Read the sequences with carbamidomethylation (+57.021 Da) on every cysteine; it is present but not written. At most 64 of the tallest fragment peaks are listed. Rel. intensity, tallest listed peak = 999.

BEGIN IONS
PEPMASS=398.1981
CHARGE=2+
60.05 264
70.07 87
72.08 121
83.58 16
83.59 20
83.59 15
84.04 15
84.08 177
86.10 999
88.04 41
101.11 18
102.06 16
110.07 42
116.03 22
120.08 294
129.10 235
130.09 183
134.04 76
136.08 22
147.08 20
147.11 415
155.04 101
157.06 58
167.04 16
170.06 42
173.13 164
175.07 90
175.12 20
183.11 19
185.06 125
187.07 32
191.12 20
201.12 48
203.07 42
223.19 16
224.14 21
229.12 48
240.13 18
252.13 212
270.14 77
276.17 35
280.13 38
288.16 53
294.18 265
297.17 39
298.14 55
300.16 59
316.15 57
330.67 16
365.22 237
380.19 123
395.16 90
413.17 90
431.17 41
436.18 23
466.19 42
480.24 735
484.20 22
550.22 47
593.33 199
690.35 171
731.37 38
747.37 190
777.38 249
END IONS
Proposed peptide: [Formyl]-SSLDAFK [45%]; or SS[Formyl]LDAFK [25%]; or S[Formyl]SLDAFK [15%]
These differ only in where the modification sits.
Fragment assignments for the first candidate:
147.11,y1
294.18,y2
365.22,y3
480.24,y4
593.33,y5
297.17,y5^2
116.03,b1
203.07,b2
316.15,b3
431.17,b4
129.10,y1-H2O
130.09,y1-NH3
276.17,y2-H2O
185.06,b2-H2O
298.14,b3-H2O
413.17,b4-H2O
484.20,b5-H2O
88.04,a1
175.07,a2
288.16,a3
173.13,int(SL-CO)
183.11,int(SL-H2O)
187.07,int(DA)
201.12,int(SL)
229.12,int(LD)
300.16,int(LDA)
60.05,Imm-S
84.08,Imm-K-NH3
86.10,Imm-L/I
101.11,Imm-K
120.08,Imm-F

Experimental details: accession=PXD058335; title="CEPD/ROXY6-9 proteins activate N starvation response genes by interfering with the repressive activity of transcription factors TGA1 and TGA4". organism=Arabidopsis thaliana. Experimental condition: strain: Col-0; material: root; treatment: biotin 150 µM, 1 h; extract: streptavidin pull-down of biotinylated proteins. The protease here was trypsin. Spectrometer: Q Exactive HF. Fragment m/z values are singly charged equivalents where a charge could be assigned, and as recorded otherwise.